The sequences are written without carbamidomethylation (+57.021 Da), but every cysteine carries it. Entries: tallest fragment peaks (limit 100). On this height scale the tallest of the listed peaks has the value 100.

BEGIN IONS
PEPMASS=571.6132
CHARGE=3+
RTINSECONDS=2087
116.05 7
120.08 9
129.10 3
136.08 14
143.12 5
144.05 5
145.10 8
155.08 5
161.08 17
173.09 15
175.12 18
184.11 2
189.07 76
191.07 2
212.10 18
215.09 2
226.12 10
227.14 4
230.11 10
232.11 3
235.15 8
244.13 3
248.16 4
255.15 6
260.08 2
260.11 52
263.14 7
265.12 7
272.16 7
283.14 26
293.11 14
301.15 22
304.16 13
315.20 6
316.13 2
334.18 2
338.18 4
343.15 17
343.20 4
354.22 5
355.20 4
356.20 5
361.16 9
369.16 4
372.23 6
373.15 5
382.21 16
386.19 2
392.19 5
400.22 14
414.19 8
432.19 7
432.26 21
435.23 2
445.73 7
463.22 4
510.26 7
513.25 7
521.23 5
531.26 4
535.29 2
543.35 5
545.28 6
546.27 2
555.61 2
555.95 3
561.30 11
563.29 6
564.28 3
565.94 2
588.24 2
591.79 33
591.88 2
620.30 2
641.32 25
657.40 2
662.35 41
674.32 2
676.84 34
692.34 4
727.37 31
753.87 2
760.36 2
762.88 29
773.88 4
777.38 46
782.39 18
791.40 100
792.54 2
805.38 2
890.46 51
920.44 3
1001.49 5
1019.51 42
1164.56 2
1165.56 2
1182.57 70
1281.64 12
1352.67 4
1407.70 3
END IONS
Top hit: MGATAVYELDTEKER, confident
Error: +5.3 ppm; Bonds covered: 14 of 14
Peak identities:
136.08	immonium Y
145.10	internal AT-CO
155.08	internal AT-H2O
161.08	a2
173.09	internal AT
175.12	y1
189.07	b2
212.10	internal GAT-H2O
226.12	internal ATA-H2O
230.11	internal GAT
232.11	a3
235.15	internal VY-CO
244.13	internal ATA
260.11	b3
263.14	internal VY
265.12	internal YE-CO
272.16	internal TAV
293.11	internal YE
301.15	internal GATA
304.16	y2
334.18	internal AVY
343.15	b4-H2O
343.20	internal ATAV
361.16	b4
392.19	internal VYE
414.19	b5-H2O
432.19	b5
432.26	y3
435.23	internal TAVY
445.73	y7++
463.22	internal AVYE
510.26	y8++
513.25	b6-H2O
521.23	internal YELD
531.26	b6
561.30	y4
565.94	p-NH3+++
591.79	y9++
641.32	y10++
662.35	y5
676.84	y11++
727.37	y12++
762.88	y13++
777.38	y6
782.39	y14-H2O++
791.40	y14++
890.46	y7
1001.49	y8-H2O
1019.51	y8
1164.56	y9-H2O
1165.56	y9-H2O M+1
1182.57	y9
1281.64	y10
1352.67	y11

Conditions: Taxonomy: Homo sapiens. Acquired with HCD fragmentation.